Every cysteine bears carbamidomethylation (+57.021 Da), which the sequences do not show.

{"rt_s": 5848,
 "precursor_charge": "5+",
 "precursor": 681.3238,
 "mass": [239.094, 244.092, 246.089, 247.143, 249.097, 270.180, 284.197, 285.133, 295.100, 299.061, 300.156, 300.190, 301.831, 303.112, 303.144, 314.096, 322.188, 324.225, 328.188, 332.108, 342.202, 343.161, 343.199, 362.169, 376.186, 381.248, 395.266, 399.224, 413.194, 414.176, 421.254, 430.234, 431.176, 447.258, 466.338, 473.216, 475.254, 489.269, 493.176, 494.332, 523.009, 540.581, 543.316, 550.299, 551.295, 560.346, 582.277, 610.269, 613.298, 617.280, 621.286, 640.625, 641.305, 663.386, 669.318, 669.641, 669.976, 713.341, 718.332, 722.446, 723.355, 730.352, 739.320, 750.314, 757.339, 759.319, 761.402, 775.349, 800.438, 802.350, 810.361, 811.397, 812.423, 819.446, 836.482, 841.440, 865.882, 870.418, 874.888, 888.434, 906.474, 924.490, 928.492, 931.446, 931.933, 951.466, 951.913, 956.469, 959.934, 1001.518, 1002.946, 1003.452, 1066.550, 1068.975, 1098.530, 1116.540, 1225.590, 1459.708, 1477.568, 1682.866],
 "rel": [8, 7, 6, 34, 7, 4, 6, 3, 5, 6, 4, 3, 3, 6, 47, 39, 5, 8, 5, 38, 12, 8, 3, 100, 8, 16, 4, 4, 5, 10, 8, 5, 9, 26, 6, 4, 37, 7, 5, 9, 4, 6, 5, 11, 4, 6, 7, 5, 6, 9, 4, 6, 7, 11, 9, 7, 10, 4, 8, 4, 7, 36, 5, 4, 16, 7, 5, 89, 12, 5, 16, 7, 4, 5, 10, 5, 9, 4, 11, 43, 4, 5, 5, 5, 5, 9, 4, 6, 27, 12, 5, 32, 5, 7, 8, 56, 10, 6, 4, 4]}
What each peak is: 322.19 [y2] | 421.25 [y3] | 550.30 [y4] | 663.39 [y5] | 800.44 [y6] | 928.49 [y7] | 1225.59 [y9] | 613.30 [y9(2+)] | 1459.71 [y11] | 730.35 [y11(2+)] | 810.36 [y12(2+)] | 540.58 [y12(3+)] | 874.89 [y13(2+)] | 931.45 [y14(2+)] | 621.29 [y14(3+)] | 959.93 [y15(2+)] | 1003.45 [y16(2+)] | 669.32 [y16(3+)] | 1068.98 [y17(2+)] | 332.11 [b3] | 431.18 [b4] | 641.31 [b6] | 924.49 [b9] | 865.88 [y13-18(2+)] | 314.10 [b3-18] | 270.18 [internal GIV] | 284.20 [internal IIG] | 300.16 [internal GLE] | 324.23 [internal PII] | 342.20 [internal IVE] | 343.16 [internal VEN] | 376.19 [internal EVF] | 381.25 [internal PIIG] | 399.22 [internal GIVE] | 489.27 [internal IEVF] | 494.33 [internal PIIGI]
Possible identities: {"DSEVPIIGIVENMSGLECPHCHQHIEVFR": "99%"}
Mods: only the fixed ones
Monoisotopic mass: 3401.5955 Da
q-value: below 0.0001
Source protein: Iron-sulfur cluster carrier protein (nubp, A0A0K2GGU8)
Position in protein: 215-243
Species: Nitrospira moscoviensis
Order not shown by the fragments: D1-E3, P5-I6, I7-I9, V10-N12, P19-H20, C21-H22, F28-R29

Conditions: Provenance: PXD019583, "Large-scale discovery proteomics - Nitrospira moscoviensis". Species: Nitrospira moscoviensis. The sample: run type: fraction series; strain: M-1; genome: NZ_CP011801.1; material: cells; medium: NOB mineral salts medium with nitrite; setting: membrane bioreactor, steady state; extract: soluble protein fraction, high pH reversed-phase fractionated; fraction: high pH fraction 6. The peptides result from digestion with trypsin. Mass spectrometer used: Q Exactive.